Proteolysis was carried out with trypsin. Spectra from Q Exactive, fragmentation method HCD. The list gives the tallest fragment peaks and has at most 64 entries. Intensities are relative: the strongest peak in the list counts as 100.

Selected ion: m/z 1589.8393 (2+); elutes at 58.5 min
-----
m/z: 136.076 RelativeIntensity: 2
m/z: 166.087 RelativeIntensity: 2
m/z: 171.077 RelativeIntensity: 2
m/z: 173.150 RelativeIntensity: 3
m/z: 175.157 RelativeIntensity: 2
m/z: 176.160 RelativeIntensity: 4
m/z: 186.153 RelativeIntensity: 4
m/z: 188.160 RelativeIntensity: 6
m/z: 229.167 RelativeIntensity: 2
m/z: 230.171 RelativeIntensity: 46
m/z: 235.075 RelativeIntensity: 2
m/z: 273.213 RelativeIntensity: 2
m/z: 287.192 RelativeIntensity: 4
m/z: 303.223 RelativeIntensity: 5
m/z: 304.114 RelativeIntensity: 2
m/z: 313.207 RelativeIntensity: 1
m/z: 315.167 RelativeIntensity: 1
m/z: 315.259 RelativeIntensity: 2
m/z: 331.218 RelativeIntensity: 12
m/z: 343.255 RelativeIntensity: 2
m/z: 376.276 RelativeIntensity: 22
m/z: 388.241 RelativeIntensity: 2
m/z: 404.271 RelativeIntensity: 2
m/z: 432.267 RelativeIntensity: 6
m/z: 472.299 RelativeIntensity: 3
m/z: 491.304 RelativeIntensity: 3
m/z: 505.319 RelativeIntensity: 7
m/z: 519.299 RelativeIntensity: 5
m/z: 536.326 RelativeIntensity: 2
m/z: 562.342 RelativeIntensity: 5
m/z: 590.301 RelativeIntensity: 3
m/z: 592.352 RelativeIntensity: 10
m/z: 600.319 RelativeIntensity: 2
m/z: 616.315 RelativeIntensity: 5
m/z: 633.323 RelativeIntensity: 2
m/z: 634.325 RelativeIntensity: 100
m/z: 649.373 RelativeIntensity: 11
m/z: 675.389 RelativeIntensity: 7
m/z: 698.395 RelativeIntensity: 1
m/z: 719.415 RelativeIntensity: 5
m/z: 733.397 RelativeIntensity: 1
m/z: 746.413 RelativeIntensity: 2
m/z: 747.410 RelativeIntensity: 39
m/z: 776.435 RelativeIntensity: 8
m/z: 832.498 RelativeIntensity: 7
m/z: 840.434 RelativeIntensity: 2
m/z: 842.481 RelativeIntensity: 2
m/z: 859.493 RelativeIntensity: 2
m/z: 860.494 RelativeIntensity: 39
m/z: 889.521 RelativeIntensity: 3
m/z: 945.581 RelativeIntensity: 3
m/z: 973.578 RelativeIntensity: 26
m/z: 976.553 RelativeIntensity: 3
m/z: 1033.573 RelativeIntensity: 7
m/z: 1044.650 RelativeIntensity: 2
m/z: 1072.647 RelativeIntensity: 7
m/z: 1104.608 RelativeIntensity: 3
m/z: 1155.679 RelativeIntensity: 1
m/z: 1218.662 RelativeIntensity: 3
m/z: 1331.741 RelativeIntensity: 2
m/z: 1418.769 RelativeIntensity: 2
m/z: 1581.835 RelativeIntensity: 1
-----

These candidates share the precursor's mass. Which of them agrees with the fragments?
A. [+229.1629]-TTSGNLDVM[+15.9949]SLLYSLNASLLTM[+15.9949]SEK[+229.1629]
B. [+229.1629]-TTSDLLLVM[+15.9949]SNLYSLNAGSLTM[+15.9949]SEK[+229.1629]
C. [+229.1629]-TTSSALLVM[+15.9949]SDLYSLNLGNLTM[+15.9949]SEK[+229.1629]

B, [+229.1629]-TTSDLLLVM[+15.9949]SNLYSLNAGSLTM[+15.9949]SEK[+229.1629]. Matched b and y fragment ions: 7 for A, 12 for B and 7 for C.

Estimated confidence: near certain
Fragment ions: b4 = 634.325, tag ion = 230.171, b6 = 860.494, b5 = 747.410, b7 = 973.578, y1 = 376.276, b1 = 331.218, y3 = 592.352, y5-CH4SO = 776.435, b8 = 1072.647, a6 = 832.498, y2 = 505.319, y4-CH4SO = 675.389, y8-CH4SO = 1033.573, b2 = 432.267, b4-H2O = 616.315, a5 = 719.415, a1 = 303.223, b3 = 519.299, a7 = 945.581, a3 = 491.304, y6-CH4SO = 889.521, y10-CH4SO = 1218.662, y7-CH4SO = 976.553, y9-CH4SO = 1104.608, Imm-Y = 136.076, a2 = 404.271, a8 = 1044.650, y12-CH4SO = 1418.769, y11-CH4SO = 1331.741, int TSD = 304.114, y5 = 840.434, b6-H2O = 842.481, int M[+15.9949]S = 235.075, b9-CH4SO = 1155.679, int SNL = 315.167, y13-CH4SO = 1581.835